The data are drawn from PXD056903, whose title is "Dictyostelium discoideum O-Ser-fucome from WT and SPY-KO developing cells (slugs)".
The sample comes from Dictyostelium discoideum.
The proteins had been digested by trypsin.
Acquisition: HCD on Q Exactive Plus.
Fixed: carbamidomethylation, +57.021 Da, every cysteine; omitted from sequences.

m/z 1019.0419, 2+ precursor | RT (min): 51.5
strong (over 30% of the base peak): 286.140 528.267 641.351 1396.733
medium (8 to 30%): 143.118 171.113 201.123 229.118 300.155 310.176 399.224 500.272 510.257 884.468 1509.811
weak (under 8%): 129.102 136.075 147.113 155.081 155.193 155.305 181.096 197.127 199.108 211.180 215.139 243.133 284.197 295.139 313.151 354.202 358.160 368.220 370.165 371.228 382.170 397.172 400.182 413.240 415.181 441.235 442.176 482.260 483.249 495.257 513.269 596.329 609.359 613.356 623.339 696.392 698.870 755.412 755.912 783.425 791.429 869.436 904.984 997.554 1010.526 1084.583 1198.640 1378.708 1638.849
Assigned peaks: y1 +K 147.113; y2 +Y 310.176; y5 +VSL 609.359; y6 +S 696.392; y7 +S 783.425; y8 +T 884.468; y9 +I 997.554; y10 +S 1084.583; y11 +N 1198.640; y13 +PT 1396.733; y13^2+ 698.870; y14 +I 1509.811; y14^2+ 755.412; y15 +E 1638.849; y17^2+ +GL 904.984; b2 +DL 229.118; b3 +G 286.140; b4 +L 399.224; b5 +E 528.267; b6 +I 641.351; y1-H2O 129.102; y13-H2O 1378.708; b5-H2O 510.257; b6-H2O 623.339; a2 201.123; a4 371.228; a5 500.272; a6 613.356; precursor-NH3^2+ 1010.526; int(LG-CO) 143.118; int(LG) 171.113; int(PT-H2O) 181.096; int(IT-H2O) 197.127; int(PT) 199.108; int(IT) 215.139; int(LE) 243.133; int(LGL) 284.197; int(PTN-H2O) 295.139; int(GLE) 300.155; int(PTN) 313.151; int(PTNS) 400.182; int(LGLE) 413.240; int(EIPT) 441.235; int(PTNSI) 513.269; Y immonium 136.075; y14^2+ 13C 755.912
Proposed peptide: DLGLEIPTNSITSSVSLYK, 99%
Elemental formula: C90H149N21O32; Intensity explained: 88%; From protein: Nuclear pore complex protein DDB_G0274915 (DDB_G0274915, Q555D2); Protein positions: 460-478; Taxon: Dictyostelium discoideum; Residues the ladder does not order: D1-L2, P7-T8, V15-L17